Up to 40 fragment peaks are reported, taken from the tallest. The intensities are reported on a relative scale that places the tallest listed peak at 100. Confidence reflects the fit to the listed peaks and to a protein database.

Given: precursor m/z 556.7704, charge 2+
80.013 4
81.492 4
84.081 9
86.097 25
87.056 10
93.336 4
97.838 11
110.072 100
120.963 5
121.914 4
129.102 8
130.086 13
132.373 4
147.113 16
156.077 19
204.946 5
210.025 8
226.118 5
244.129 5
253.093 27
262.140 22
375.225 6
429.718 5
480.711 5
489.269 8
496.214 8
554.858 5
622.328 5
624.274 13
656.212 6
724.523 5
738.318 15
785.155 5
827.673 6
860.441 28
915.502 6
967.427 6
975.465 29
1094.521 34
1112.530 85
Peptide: HN(deam)GSVQNIDK (0.99)
Mods: deamidation on N2; Precursor error: +0.4 ppm; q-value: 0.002; From protein: Ribonucleoside-diphosphate reductase (SAMN05444388_11141, A0A1M5T9S9); Position in protein: 663-672; Organism: Flavobacterium johnsoniae; Neutral mass: 1111.526 Da; Residues the ladder does not order: G3-V5
Labelled peaks:
- 84.081: immonium K-NH3
- 86.097: immonium L/I
- 87.056: immonium N
- 110.072: immonium H
- 129.102: y1-H2O+
- 130.086: y1-NH3+
- 147.113: y1+
- 244.129: y2-H2O+
- 253.093: b2+
- 262.140: y2+
- 375.225: y3+
- 489.269: y4+
- 496.214: b5+
- 624.274: b6+
- 738.318: b7+
- 860.441: y8+
- 975.465: y9+
- 1112.530: parent+

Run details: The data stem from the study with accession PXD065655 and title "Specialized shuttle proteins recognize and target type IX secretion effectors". Sample from Flavobacterium johnsoniae. Sample conditions: strain: CJ1827 (streptomycin-resistant derivative of ATCC 17061); material: cell lysate; medium: Casitone Yeast Extract (CYE); extract: anti-GFP co-immunoprecipitation after DSSO cross-linking. Digested with trypsin. The spectra were recorded on Q Exactive Plus. The peak lists were processed by MaxQuant, which moves fragments of known charge to their 1+ m/z.